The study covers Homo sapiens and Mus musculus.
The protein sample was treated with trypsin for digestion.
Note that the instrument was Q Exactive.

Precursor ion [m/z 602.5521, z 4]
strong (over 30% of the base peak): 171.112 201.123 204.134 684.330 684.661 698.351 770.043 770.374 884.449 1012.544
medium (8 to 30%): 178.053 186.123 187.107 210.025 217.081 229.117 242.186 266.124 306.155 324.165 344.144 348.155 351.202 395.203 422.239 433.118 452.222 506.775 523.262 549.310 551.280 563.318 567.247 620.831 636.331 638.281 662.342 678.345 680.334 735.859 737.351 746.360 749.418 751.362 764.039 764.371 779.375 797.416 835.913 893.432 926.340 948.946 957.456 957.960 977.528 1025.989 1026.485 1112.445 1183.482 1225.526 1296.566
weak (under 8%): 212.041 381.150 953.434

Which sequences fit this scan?
VASVHQDLSDDDIKSVFEAFGK
Match confidence: confident

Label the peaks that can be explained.
b2 171.112 | y2-H2O 186.123 | y2-NH3 187.107 | internal LS 201.123 | y2 204.134 | internal DL 229.117 | internal IK 242.186 | internal HQ 266.124 | internal SVH-H2O 306.155 | internal SVH 324.165 | internal DDI 344.144 | internal FEA 348.155 | y3 351.202 | internal HQD 381.150 | internal ASVH 395.203 | y4 422.239 | internal SDDD 433.118 | internal SVHQ 452.222 | y9^2+ 506.775 | y5 551.280 | y10^2+ 563.318 | y11^2+ 620.831 | y12^2+ 678.345 | y6-H2O 680.334 | y18^3+ 684.330 | y18^3+ isotope 684.661 | y6 698.351 | y13^2+ 735.859 | b7 737.351 | y20^3+ 746.360 | y21^3+ 770.043 | y14-H2O^2+ 770.374 | y14^2+ 779.375 | y7 797.416 | y15^2+ 835.913 | y8 884.449 | y16^2+ 893.432 | y17-NH3^2+ 948.946 | y17^2+ 957.456 | y17^2+ isotope 957.960 | y9 1012.544 | y18^2+ 1025.989 | y18^2+ isotope 1026.485

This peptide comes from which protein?
Poly(U)-binding-splicing factor PUF60 (PUF60, Q9UHX1, Homo sapiens), residues 230 to 251 (not unique: other genes encoding it, 1).

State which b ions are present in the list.
b2 and b7.